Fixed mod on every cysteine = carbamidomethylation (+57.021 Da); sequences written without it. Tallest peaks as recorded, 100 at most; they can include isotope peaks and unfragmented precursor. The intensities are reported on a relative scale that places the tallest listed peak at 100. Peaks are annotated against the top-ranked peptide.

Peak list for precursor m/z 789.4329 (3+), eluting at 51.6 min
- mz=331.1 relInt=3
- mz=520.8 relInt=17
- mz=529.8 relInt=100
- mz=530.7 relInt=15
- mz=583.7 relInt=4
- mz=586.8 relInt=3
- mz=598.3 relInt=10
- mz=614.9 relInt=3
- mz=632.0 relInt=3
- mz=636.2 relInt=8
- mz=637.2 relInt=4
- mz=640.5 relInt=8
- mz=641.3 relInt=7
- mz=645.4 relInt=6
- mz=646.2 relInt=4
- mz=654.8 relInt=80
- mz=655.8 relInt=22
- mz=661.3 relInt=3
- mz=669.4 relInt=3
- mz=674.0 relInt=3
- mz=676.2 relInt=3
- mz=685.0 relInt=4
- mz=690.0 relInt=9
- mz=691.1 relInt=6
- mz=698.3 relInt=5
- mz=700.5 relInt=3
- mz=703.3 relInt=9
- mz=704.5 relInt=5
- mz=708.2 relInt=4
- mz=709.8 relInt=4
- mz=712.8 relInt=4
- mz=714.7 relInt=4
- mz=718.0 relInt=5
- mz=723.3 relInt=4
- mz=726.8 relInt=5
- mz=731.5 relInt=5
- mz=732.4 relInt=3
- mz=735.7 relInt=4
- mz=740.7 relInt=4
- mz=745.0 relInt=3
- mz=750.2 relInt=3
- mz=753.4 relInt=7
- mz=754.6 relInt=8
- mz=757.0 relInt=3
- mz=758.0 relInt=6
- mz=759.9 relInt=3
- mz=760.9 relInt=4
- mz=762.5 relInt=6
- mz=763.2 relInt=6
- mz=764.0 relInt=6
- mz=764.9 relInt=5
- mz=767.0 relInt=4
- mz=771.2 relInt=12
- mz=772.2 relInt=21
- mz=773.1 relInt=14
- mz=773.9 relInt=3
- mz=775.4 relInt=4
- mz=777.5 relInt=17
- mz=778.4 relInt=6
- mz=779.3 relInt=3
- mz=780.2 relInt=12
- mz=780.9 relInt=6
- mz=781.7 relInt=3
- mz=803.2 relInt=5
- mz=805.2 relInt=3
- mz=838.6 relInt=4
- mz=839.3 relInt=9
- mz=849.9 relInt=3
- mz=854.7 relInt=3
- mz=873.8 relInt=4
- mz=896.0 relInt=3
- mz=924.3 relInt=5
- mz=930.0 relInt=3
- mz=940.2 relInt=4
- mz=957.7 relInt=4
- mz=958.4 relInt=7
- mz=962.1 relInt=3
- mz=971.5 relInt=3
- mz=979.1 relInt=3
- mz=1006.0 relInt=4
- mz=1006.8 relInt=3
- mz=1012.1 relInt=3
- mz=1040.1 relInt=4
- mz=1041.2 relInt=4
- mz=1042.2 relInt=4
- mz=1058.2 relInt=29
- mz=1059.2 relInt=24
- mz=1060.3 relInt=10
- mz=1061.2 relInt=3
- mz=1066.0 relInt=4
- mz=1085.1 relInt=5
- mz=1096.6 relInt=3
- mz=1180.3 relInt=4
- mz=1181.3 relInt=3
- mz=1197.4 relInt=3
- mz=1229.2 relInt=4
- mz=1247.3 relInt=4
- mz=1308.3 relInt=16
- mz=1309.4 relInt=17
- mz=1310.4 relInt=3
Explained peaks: 690.0 -> y6; 803.2 -> y7; 1058.2 -> y10; 529.8 -> y10++; 598.3 -> b13++; 1308.3 -> b14; 654.8 -> b14++; 839.3 -> b18++; 772.2 -> a8; 703.3 -> b7 or b15++; 1059.2 -> y10 iso1; 1309.4 -> b14 iso1
Top candidate: KIPIGPPPPPSGGLPGTLNSDQAR [high, 99%]
Formula: C105H172N30O32; Intensity explained: 42%; Cleavages seen: 4 of 23; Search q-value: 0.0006; Measured neutral mass: 2365.277 Da; Order not fixed by the main ion series: K1-G13, P15-T17, N19-R24

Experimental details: Proteolytic enzyme: trypsin. The experiment used CID for fragmentation. Expect fragment mass errors of up to 0.5 m/z.